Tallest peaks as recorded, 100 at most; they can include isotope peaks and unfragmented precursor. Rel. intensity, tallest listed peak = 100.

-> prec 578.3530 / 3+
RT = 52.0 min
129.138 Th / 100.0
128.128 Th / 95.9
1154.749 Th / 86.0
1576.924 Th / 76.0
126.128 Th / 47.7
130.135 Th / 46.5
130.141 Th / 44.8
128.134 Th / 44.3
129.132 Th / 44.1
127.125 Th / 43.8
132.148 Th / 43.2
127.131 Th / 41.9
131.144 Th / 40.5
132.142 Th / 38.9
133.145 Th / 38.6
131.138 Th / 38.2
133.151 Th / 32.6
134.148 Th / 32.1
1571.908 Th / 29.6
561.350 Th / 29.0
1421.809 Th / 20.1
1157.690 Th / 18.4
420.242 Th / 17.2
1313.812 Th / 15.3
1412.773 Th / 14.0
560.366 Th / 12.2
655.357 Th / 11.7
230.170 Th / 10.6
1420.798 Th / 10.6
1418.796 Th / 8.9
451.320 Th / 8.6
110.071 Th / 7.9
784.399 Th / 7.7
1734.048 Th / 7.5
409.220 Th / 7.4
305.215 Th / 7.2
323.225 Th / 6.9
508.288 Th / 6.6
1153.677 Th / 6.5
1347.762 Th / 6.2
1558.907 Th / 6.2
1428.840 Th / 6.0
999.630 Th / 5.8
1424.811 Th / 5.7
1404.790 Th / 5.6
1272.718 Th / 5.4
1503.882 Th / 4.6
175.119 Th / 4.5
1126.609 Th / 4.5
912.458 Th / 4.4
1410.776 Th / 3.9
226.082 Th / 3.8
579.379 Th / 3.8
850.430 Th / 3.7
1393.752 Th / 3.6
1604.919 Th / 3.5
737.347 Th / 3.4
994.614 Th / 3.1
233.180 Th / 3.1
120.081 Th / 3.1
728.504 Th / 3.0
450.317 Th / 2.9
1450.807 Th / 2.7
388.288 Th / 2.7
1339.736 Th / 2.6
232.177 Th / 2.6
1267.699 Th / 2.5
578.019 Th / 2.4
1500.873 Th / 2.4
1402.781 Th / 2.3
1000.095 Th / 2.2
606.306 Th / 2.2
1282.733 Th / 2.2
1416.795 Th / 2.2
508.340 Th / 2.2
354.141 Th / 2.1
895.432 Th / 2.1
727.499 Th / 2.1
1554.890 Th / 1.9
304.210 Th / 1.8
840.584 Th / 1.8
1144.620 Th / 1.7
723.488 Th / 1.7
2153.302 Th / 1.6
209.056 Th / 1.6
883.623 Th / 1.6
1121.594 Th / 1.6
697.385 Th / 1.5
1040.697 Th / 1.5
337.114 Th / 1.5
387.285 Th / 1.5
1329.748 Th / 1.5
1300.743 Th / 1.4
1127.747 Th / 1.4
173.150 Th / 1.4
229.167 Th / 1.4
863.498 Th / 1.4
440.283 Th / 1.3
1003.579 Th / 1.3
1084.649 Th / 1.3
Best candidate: [+304.2071]-N[+0.9840]GEMIK[+304.2071]K[+304.2071]
Certainty: 0.55
Other contenders: another sequence or form - 0.45
Fragment assignments: 126.13 (reporter ion); 127.13 (reporter ion); 127.13 (reporter ion); 128.13 (reporter ion); 128.13 (reporter ion); 129.13 (reporter ion); 129.14 (reporter ion); 130.14 (reporter ion); 130.14 (reporter ion); 131.14 (reporter ion); 131.14 (reporter ion); 132.14 (reporter ion); 132.15 (reporter ion); 133.15 (reporter ion); 133.15 (reporter ion); 134.15 (reporter ion); 305.22 (tag ion); 420.24 (b1); 451.32 (y1); 606.31 (b3); 737.35 (b4); 850.43 (b5); 883.62 (y2); 1127.75 (y4); 1282.73 (b6); 1313.81 (y6)

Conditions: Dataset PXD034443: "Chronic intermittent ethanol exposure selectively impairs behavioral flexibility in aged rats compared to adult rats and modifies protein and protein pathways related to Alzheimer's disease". Sample origin: Rattus norvegicus. Experimental condition: material: hippocampus; time: young adult (8 weeks old at start); tmt mix: ethanol gavage and water gavage rats; fraction: 4. The digestion used trypsin. The mass spectrometer used for acquisition was Q Exactive HF.